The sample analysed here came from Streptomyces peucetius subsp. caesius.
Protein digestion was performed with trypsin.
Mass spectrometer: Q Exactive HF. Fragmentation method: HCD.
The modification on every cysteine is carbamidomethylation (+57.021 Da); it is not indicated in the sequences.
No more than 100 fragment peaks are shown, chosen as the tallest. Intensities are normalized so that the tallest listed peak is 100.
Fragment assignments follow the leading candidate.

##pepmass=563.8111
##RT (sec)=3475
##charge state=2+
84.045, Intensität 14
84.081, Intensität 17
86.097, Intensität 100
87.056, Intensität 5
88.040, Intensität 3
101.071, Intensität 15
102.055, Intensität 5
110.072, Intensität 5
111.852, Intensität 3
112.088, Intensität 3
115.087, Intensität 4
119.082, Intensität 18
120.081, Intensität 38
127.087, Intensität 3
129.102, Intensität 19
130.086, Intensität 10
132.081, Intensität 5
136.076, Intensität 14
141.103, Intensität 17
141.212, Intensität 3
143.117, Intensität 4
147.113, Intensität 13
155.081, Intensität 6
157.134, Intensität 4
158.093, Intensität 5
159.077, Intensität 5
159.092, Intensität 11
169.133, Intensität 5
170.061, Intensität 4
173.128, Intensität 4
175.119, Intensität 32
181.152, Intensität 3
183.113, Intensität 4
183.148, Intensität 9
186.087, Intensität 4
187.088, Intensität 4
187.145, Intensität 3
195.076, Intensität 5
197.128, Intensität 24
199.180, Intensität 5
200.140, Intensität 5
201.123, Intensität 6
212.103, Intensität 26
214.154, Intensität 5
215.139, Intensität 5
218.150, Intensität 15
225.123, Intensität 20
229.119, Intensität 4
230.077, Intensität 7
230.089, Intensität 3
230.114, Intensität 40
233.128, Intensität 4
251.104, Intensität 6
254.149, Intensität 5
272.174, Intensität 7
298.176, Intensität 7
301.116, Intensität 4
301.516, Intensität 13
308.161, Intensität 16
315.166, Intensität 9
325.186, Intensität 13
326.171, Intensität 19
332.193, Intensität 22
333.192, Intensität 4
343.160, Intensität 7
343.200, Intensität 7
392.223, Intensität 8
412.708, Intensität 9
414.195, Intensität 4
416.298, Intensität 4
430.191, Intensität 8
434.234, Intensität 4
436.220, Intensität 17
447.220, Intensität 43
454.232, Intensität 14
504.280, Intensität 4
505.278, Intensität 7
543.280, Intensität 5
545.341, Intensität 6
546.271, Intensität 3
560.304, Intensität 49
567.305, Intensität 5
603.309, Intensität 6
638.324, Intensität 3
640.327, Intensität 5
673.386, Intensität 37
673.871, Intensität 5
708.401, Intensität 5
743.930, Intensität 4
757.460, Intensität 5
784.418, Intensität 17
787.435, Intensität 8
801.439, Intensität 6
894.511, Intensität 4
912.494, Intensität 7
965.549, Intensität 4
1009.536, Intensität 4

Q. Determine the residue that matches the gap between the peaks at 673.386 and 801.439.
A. Difference 128.053, in line with glutamine (Q) (residue mass 128.059).

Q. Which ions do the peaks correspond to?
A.
147.11 → y1
218.15 → y2
332.19 → y3
447.22 → y4
560.30 → y5
673.39 → y6
801.44 → y7
225.12 → b2
326.17 → b3
454.23 → b4
129.10 → y1-H2O
130.09 → y1-NH3
200.14 → y2-H2O
201.12 → y2-NH3
315.17 → y3-NH3
430.19 → y4-NH3
543.28 → y5-NH3
784.42 → y7-NH3
392.22 → y7-H2O²⁺
308.16 → b3-H2O
436.22 → b4-H2O
84.05 → a1
197.13 → a2
298.18 → a3
158.09 → int. NA-CO
186.09 → int. NA
187.15 → int. LT-CO
212.10 → int. TQ-H2O
215.14 → int. LT
229.12 → int. LD
230.08 → int. DN
230.11 → int. TQ
301.12 → int. DNA
325.19 → int. LTQ-H2O
343.16 → int. LDN
343.20 → int. LTQ
414.20 → int. LDNA
84.08 → imm(K-NH3)
86.10 → imm(L/I)
87.06 → imm(N)
88.04 → imm(D)
101.07 → imm(Q)

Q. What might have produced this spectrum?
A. (pyro)-QLTQLLDNAK [99%]

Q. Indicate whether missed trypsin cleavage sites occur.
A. No, none.